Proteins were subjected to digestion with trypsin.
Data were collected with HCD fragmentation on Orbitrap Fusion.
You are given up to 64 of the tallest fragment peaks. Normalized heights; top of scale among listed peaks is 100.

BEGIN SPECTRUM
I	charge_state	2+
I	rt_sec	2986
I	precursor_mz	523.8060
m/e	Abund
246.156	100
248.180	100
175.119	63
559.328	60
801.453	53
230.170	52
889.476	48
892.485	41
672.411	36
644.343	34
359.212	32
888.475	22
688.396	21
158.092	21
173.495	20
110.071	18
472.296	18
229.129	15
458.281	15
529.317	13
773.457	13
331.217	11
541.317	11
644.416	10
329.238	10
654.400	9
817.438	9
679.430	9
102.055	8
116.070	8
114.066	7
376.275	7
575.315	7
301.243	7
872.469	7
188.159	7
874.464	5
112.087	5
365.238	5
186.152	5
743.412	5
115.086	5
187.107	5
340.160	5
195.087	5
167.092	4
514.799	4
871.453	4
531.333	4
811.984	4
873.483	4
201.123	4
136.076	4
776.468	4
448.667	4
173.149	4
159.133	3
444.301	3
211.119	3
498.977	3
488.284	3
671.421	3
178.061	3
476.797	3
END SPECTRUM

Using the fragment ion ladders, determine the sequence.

Converting the precursor at m/z 523.8060 (2+) to neutral mass gives 1045.597 Da.

y ladder as read from the C-terminus, with water plus a proton (19.018) as the base:
y1 175.119: +156.101 = R
y2 246.156: +71.037 = A
y4 488.284: +242.128 = a gap consistent with E + L/I
y5 575.315: +87.031 = S
y6 688.396: +113.081 = L/I
MH+ exceeds the last y ion by 358.21, corresponding to E with the terminal +229.16

Reading the b ions from the N-terminus, with a proton (1.007) as the start:
b1 359.212: +358.205 = E with the terminal +229.16
b2 472.296: +113.084 = L/I
b3 559.328: +87.032 = S
b4 672.411: +113.083 = L/I
b5 801.453: +129.042 = E
The last b ion falls 227.14 short of MH+ minus water, which corresponds to a gap consistent with A + R, or L/I + N, or Q + V

Match = [TMT6plex]-ELSLEAR, mass (calc.) = 1045.597 Da. The masses do not tell L from I, so that choice is not read from the ladders.

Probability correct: 99%
Peak assignments:
y1 175.119
y2 246.156
y4 488.284
y5 575.315
y6 688.396
b1 359.212
b2 472.296
b3 559.328
b4 672.411
b5 801.453
y1-NH3 158.092
y2-NH3 229.129
b3-H2O 541.317
b4-H2O 654.400
a1 331.217
a2 444.301
a3 531.333
a4 644.416
a5 773.457
p-H2O(2+) 514.799
int(LS) 201.123
imm E 102.055
imm R-NH3 112.087
tag ion 230.170